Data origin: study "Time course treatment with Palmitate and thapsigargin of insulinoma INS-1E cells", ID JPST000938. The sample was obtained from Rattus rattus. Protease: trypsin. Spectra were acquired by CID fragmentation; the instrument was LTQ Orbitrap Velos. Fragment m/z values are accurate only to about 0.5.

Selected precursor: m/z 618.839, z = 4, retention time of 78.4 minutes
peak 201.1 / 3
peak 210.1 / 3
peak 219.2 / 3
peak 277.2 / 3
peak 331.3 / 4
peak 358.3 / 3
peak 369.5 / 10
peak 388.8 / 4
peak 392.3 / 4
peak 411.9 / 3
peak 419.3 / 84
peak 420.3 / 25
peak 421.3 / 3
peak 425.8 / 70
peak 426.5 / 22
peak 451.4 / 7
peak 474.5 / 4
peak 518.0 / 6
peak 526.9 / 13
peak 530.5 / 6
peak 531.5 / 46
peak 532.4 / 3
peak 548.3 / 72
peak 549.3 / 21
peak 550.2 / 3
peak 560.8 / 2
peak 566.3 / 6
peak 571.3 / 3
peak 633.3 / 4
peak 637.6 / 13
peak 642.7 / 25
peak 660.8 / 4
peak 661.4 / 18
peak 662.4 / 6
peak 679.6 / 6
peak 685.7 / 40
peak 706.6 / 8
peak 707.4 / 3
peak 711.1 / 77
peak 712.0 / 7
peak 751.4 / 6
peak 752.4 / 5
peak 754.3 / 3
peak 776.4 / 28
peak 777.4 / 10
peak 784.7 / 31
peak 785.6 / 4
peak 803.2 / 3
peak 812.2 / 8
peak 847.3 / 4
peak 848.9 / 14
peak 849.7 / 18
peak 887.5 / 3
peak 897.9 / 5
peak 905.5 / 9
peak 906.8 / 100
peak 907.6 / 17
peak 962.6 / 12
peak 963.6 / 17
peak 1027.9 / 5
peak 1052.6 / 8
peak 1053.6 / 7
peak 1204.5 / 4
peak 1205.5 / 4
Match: [iTRAQ8plex]-K[iTRAQ8plex]IPNPDFFEDLEPFR (prob. 99%)
Mods: an iTRAQ 8-plex tag on the N-terminus and an iTRAQ 8-plex tag on K1 | Chemical formula: C102[13C]14H174N26[15N]2O31 | Explained intensity: 70% | Backbone bonds with an ion: 11 of 14 | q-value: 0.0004 | Order not shown by the fragments: P5-D6, P13-R15
Peak assignments:
y5²⁺	331.3
b1²⁺	369.5
y6²⁺	388.8
y3	419.3
y3 isotope	420.3
b2²⁺	425.8
b3²⁺	474.5
y8²⁺	526.9
b4²⁺	531.5
y4	548.3
y4 isotope	549.3
b6²⁺	637.6
y5	661.4
y5 isotope	662.4
y11²⁺	706.6
b7²⁺	711.1
y6	776.4
y6 isotope	777.4
b8²⁺	784.7
b9²⁺	848.9
y7-H2O	887.5
y7	905.5
b10²⁺	906.8
y8	1052.6